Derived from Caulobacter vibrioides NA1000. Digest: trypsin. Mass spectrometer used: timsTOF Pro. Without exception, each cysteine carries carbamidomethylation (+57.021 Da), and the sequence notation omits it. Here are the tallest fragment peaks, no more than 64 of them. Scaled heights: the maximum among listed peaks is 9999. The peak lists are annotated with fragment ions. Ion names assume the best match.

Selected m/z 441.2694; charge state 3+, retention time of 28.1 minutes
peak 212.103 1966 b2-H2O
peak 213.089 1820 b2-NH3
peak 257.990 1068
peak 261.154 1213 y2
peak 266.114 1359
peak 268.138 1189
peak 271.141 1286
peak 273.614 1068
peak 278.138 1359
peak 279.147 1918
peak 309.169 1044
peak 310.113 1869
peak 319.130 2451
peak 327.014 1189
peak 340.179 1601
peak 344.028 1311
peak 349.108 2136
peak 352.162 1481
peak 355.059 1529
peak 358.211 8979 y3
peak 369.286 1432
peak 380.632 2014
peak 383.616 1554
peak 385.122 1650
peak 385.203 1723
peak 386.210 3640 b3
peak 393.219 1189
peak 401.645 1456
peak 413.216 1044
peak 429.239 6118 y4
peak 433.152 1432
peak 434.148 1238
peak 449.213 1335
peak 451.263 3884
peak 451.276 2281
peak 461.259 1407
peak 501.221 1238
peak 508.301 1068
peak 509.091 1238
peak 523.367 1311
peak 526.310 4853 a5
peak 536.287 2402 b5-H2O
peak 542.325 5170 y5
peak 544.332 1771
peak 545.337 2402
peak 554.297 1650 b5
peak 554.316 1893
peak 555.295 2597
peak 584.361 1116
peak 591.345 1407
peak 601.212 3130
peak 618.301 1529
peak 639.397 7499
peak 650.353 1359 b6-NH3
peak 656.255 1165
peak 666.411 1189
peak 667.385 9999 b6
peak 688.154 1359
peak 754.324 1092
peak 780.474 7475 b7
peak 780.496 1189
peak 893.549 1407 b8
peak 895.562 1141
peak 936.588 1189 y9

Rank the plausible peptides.
TQRPALILAPNK 99%

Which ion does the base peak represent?
m/z 667.385 is labelled b6, which refers to the first 6 residues (TQRPAL), charge 1+.